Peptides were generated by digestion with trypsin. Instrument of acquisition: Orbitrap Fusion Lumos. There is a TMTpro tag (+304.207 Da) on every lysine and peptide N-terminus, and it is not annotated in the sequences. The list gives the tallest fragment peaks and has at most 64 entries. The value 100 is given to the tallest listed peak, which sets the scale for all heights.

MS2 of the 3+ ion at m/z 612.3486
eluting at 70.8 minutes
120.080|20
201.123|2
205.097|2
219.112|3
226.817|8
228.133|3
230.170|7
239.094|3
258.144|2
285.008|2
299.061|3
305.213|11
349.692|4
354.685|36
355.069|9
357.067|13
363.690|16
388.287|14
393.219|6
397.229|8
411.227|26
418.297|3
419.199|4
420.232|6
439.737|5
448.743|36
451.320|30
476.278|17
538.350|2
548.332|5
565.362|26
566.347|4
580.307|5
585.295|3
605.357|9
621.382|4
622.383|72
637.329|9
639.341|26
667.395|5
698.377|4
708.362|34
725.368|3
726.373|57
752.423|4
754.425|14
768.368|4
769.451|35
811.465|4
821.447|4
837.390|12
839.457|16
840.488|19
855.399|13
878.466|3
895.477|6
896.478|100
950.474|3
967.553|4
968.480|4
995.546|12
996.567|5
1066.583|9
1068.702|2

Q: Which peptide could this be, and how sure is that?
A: {"GNYSLGVAFGNK": "99%"}

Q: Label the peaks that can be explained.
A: 896.478 [b6], 622.383 [y3], 726.373 [b4], 769.451 [y4], 708.362 [b4-H2O], 451.320 [y1], 639.341 [b3], 565.362 [y2], 120.080 [imm F], 840.488 [y5], 476.278 [b2], 839.457 [b5], 995.546 [b7], 305.213 [cleaved tag], 1066.583 [b8], 605.357 [y3-NH3], 548.332 [y2-NH3], 811.465 [a5], 698.377 [a4], 821.447 [b5-H2O], 967.553 [a7], 752.423 [y4-NH3], 878.466 [b6-H2O], 219.112 [int AF], 228.133 [int GVA], 205.097 [int FG], 258.144 [int SLG], 201.123 [int SL]

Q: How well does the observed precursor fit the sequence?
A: Taking 612.3484 as the calculated m/z, the error equals +0.3 ppm.

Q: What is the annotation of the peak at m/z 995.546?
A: The signal at m/z 995.546 is annotated b7: the first 7 residues (GNYSLGV), charge 1+.

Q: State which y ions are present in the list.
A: y1, y2, y3, y4 and y5.